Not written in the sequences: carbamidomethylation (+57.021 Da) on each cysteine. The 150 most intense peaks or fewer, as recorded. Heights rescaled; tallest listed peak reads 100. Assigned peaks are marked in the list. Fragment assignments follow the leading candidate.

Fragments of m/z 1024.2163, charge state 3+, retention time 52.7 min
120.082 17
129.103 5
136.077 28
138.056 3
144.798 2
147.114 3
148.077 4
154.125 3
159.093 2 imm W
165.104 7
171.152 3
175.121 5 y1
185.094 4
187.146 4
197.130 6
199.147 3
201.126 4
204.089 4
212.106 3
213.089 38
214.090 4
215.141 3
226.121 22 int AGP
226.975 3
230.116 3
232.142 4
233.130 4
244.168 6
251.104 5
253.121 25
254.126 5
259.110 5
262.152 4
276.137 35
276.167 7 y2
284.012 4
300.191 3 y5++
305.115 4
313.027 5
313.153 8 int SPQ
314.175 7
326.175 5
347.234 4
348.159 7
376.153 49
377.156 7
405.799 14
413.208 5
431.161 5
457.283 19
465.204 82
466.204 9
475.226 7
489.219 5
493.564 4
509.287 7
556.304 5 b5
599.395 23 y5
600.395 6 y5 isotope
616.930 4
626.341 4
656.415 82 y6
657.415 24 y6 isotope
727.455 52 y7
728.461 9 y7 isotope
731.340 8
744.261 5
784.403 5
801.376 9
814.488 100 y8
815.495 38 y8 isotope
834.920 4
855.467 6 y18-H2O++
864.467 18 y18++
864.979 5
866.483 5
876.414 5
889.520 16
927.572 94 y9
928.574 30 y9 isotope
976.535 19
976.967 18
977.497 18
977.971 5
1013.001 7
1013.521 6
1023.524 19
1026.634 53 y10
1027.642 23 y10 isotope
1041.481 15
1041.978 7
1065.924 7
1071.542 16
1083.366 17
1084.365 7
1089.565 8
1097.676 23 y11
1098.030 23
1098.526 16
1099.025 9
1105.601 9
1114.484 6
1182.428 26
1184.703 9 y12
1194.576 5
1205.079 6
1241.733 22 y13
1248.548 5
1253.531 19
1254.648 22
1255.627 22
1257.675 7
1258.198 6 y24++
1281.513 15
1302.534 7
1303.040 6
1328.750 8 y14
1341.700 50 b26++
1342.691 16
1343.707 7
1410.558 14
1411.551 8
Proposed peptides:
#1 RRDAGRRTTWSPQSSSGSAVLSAGPIITR	90%
Modifications: none
Molecular formula: C128H216N46O42
Monoisotopic mass: 3069.6180 Da
Intensity explained: 42%
Cleavages seen: 15 of 28

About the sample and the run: Species: Homo sapiens. Fragmentation used: HCD.